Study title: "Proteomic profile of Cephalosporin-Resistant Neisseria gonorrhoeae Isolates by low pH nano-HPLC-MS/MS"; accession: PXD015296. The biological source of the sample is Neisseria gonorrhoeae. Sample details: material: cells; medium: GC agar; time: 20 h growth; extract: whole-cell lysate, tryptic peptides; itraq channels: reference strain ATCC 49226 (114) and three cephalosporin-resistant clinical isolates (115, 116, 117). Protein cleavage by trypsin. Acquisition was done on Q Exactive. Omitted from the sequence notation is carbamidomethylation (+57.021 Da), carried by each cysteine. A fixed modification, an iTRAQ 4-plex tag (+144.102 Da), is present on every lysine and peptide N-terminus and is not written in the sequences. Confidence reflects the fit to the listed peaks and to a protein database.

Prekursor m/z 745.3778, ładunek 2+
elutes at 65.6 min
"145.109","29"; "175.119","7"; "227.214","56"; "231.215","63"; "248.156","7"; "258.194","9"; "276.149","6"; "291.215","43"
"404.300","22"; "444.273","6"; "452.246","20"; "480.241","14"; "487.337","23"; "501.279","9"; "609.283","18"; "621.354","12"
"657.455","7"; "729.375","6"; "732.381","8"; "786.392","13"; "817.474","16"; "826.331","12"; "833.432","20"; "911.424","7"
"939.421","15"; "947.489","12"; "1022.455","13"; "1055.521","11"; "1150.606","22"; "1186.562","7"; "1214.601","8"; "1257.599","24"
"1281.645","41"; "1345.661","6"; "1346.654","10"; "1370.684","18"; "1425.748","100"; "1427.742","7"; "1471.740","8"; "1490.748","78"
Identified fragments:
  145.109 tag ion
  248.156 a1
  276.149 b1
  291.215 y1
  404.300 y2
  452.246 a3
  480.241 b3
  487.337 y3-CH4SO
  609.283 b4
  817.474 y6-CH4SO
  826.331 b6
  911.424 a7
  939.421 b7
  1022.455 b8-CH4SO
  1150.606 y9-CH4SO
  1214.601 y9
Plausible peptides:
1) MGFECGLM(+15.99)LK (high, 99%)
Modifications: oxidation on M8 | Molecular formula: C59[13C]6H108N14[15N]2O17S3 | Precursor error: +1.9 ppm | Share of listed intensity explained: 34% | Residues the ladder does not order: G2-F3, C5-G6